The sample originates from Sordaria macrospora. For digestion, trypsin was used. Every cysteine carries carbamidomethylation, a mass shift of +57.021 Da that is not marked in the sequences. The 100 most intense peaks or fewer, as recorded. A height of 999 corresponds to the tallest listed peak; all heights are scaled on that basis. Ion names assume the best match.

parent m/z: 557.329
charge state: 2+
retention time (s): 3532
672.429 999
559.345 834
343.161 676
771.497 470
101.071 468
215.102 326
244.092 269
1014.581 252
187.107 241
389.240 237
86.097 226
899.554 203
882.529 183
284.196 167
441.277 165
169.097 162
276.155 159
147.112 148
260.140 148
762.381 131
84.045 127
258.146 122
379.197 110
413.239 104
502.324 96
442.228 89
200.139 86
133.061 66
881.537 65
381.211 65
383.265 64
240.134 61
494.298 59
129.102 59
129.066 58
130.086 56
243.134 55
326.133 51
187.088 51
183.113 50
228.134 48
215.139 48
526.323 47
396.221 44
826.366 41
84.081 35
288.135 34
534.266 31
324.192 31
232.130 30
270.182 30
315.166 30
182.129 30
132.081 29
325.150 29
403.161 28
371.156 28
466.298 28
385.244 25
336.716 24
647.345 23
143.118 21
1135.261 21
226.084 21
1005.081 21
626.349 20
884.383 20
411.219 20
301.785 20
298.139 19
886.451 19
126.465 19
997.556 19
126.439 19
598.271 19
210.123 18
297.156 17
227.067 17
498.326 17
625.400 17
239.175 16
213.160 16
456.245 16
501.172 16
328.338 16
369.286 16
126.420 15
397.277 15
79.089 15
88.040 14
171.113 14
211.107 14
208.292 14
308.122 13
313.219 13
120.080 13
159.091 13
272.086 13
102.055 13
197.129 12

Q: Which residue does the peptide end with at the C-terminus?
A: The residue is lysine (K).

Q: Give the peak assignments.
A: y1 +K at 147.112; y2 +E at 276.155; y3 +L at 389.240; y4 +L at 502.324; y5 +G at 559.345; y6 +L at 672.429; y6++ at 336.716; y7 +V at 771.497; y8 +Q at 899.554; y9 +D at 1014.581; b2 +VD at 215.102; b3 +Q at 343.161; b4 +V at 442.228; y1-H2O at 129.102; y1-NH3 at 130.086; y2-H2O at 258.146; y8-H2O at 881.537; y8-NH3 at 882.529; y8-H2O++ at 441.277; y9-NH3 at 997.556; b3-H2O at 325.150; b3-NH3 at 326.133; a2 at 187.107; a3 at 315.166; LG-CO internal at 143.118; LG internal at 171.113; QV-CO internal at 200.139; VL internal at 213.160; LE-CO internal at 215.139; QV internal at 228.134; LE internal at 243.134; DQ internal at 244.092; VLG internal at 270.182; LGL internal at 284.196; VLGL internal at 383.265; GLLE internal at 413.239; DQVL internal at 456.245; imm E-H2O at 84.045; imm K-NH3 at 84.081; imm L/I at 86.097; imm D at 88.040; imm Q at 101.071; imm E at 102.055

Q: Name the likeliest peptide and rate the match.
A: VDQVLGLLEK, probability 0.99

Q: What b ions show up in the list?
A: b2, b3 and b4.

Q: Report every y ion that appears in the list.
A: y1, y2, y3, y4, y5, y6, y7, y8 and y9.

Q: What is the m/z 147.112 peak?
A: m/z 147.112 is y1: the last residue (K), charge 1+.